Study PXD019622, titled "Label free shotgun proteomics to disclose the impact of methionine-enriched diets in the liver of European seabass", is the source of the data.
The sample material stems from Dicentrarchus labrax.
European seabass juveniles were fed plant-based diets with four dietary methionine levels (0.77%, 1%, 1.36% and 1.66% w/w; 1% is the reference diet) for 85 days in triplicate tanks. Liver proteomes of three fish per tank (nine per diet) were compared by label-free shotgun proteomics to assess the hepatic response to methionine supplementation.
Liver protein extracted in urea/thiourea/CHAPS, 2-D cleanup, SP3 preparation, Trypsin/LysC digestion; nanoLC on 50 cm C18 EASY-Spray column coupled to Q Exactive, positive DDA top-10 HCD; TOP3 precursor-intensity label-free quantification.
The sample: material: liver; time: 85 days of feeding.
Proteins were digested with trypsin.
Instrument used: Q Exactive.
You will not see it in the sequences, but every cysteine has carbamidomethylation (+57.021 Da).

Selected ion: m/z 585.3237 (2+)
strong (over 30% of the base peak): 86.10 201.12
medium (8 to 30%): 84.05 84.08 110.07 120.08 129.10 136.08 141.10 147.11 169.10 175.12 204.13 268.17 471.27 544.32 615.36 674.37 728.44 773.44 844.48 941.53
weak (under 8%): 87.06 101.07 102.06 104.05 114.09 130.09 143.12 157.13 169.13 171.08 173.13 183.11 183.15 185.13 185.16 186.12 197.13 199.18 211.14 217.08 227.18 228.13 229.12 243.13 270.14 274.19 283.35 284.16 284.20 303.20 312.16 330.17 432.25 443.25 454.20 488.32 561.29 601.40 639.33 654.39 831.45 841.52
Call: DLPAVLEEVGK 99%
Formula: C52H88N12O18
Monoisotopic mass: 1168.6340 Da
Precursor mass error: -0.9 ppm
Backbone bonds with an ion: 9 of 10
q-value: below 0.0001
Source protein: CDK5 regulatory subunit associated protein 3 (cdk5rap3, A0A8C4IG65)
Species: Dicentrarchus labrax
Order not shown by the fragments: D1-L2
Annotation:
| m/z | ion |
|---|---|
| 84.05 | immonium E-H2O |
| 84.08 | immonium K-NH3 |
| 86.10 | immonium L/I |
| 102.06 | immonium E |
| 129.10 | y1-H2O |
| 130.09 | y1-NH3 |
| 141.10 | PA-CO internal |
| 147.11 | y1 |
| 169.10 | PA internal |
| 183.15 | LP-CO internal |
| 186.12 | y2-H2O |
| 201.12 | a2 |
| 204.13 | y2 |
| 211.14 | LP internal |
| 229.12 | b2 |
| 243.13 | LE internal |
| 268.17 | PAV internal |
| 284.20 | AVL internal |
| 303.20 | y3 |
| 432.25 | y4 |
| 471.27 | y9^2+ |
| 561.29 | y5 |
| 639.33 | PAVLEE internal |
| 674.37 | y6 |
| 773.44 | y7 |
| 844.48 | y8 |
| 941.53 | y9 |